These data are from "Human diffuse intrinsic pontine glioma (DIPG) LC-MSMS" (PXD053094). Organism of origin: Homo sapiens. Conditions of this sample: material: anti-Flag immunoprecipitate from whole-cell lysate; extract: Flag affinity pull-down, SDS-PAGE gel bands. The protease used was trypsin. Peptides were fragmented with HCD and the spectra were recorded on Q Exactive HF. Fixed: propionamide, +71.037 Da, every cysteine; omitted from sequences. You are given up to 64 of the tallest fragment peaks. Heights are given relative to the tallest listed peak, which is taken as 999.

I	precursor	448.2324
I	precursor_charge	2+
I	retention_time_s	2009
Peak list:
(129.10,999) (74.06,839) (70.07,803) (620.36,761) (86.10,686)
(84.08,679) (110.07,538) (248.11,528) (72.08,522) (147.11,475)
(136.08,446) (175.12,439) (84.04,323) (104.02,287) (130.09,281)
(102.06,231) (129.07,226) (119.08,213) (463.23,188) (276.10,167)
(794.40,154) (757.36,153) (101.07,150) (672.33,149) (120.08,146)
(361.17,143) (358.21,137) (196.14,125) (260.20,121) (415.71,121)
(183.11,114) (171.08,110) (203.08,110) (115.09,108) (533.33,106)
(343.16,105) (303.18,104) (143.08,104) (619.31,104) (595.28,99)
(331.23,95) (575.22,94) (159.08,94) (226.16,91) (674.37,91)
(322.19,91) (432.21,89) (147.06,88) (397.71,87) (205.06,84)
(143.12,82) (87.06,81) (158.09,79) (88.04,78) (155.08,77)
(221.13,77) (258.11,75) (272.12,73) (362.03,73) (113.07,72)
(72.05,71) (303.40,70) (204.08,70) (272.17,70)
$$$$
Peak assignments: 74.06 -> a1, 84.08 -> imm K-NH3, 86.10 -> imm L/I, 129.10 -> y1-H2O, 130.09 -> y1-NH3, 147.11 -> y1, 248.11 -> a2, 260.20 -> y2, 276.10 -> b2, 331.23 -> y3, 361.17 -> internal STTA, 397.71 -> y7 2+, 533.33 -> y5, 620.36 -> y6, 794.40 -> y7
Leading candidate: TCSTTALK, probability 99%
Modified residues: only the fixed ones
Calculated mass: 894.4481 Da
Precursor mass error: +2.4 ppm
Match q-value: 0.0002
Source protein: Heterochromatin protein 1-binding protein 3 (HP1BP3, Q5SSJ5)
Residues: 358-365
Order not fixed by the main ion series: none